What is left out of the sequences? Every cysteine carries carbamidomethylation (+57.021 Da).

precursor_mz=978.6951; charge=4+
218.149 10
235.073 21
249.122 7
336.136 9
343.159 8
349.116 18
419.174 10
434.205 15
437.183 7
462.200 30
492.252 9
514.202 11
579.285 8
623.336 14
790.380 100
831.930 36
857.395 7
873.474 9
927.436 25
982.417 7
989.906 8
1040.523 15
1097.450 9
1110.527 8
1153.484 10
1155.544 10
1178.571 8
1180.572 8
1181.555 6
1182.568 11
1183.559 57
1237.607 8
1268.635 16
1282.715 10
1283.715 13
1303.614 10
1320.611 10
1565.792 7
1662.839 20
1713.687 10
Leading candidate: GMFTFFGGHDPEDFQHQVGDPPTVLDLHPNSPGYR
Match confidence: probable, 90%
Modifications: none
Chemical formula: C177H247N47O53S
Error: -7.3 ppm
Matched intensity: 55%
Cleavages seen: 16 of 34
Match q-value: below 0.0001
Fragment assignments:
492.252: y4
579.285: y5
790.380: y7
927.436: y8
1040.523: y9
1155.544: y10
1268.635: y11
1565.792: y14
1662.839: y15
831.930: y15^2
1237.607: y22^2
336.136: b3
437.183: b4
982.417: b9
1097.450: b10
1713.687: b15
989.906: b17^2
419.174: b4-H2O
249.122: internal FT
623.336: internal PPTVLD

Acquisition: Organism of origin: Flavobacterium johnsoniae UW101. Sample details: strain: UW101; material: soluble fraction; extract: SDS-PAGE gel bands, trypsin digest. Digested with trypsin. MS instrument: Orbitrap Fusion Lumos.